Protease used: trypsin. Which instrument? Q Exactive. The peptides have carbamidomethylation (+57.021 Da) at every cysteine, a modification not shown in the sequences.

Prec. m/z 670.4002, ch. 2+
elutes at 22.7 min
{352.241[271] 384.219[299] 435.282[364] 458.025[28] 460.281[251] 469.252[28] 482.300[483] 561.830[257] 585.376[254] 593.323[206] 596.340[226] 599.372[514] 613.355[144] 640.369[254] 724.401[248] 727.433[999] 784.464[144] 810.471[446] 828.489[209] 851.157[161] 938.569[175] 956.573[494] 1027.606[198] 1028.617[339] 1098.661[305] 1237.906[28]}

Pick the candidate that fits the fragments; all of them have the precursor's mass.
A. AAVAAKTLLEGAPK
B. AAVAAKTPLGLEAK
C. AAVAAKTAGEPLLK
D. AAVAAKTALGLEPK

B
How many b and y ions does each candidate match? 8 for A, 10 for B, 8 for C and 8 for D.

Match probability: 99%
What each peak is: 384.219 b5, 460.281 y4, 561.830 b12 2+, 596.340 b7-NH3, 599.372 y12 2+, 613.355 b7, 727.433 y7, 810.471 y8-H2O, 828.489 y8, 938.569 y9-H2O, 956.573 y9, 1027.606 y10, 1098.661 y11